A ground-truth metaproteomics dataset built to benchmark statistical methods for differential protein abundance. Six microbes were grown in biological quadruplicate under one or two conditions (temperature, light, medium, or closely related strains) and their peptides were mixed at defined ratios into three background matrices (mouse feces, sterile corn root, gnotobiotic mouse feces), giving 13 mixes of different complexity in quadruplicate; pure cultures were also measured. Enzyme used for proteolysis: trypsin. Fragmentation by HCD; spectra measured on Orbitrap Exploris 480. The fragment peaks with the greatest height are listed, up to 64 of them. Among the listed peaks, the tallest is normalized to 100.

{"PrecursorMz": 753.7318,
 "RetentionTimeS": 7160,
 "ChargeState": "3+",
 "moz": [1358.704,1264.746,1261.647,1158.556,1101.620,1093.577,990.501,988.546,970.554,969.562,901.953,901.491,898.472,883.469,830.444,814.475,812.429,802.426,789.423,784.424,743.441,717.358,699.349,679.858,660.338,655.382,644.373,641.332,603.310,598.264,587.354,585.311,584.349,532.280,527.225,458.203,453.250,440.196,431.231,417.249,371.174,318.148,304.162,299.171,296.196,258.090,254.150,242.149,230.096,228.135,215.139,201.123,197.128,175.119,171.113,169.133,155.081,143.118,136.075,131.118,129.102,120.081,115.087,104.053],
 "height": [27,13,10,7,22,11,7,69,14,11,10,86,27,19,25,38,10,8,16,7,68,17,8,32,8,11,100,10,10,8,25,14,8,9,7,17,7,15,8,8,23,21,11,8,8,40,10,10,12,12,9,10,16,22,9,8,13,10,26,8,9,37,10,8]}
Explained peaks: {"104.053": "M immonium", "143.118": "a2", "171.113": "b2", "175.119": "y1", "197.128": "int. LT-H2O", "201.123": "int. LS", "215.139": "int. LT", "228.135": "int. GGL", "230.096": "int. PC[Carbamidomethyl]-CO", "242.149": "int. GLA", "254.150": "b3-CH4SO", "258.090": "int. PC[Carbamidomethyl]", "299.171": "int. AGGL", "304.162": "y2", "318.148": "b3", "371.174": "int. PC[Carbamidomethyl]L", "417.249": "y3", "431.231": "b4", "532.280": "b5", "585.311": "b6-H2O", "587.354": "y5", "603.310": "b6", "644.373": "y6", "660.338": "b7", "679.858": "y13²⁺", "699.349": "b8-H2O", "717.358": "b8", "743.441": "y7", "812.429": "b9-H2O", "814.475": "y8", "830.444": "b9", "883.469": "b10-H2O", "901.491": "b10", "988.546": "y10", "1101.620": "y11", "1158.556": "b12", "1261.647": "y12"}
Assignment: VAM[Oxidation]LTAGGLAPC[Carbamidomethyl]LSSAVGGLIER [99%]
Molecular formula: C96H167N27O31S2 | Calculated monoisotopic mass: 2258.1763 Da | Mass error: -1.2 ppm | Intensity explained: 70% | Bonds covered: 19 of 22 | Order taken from the database: V1-A2, G19-L20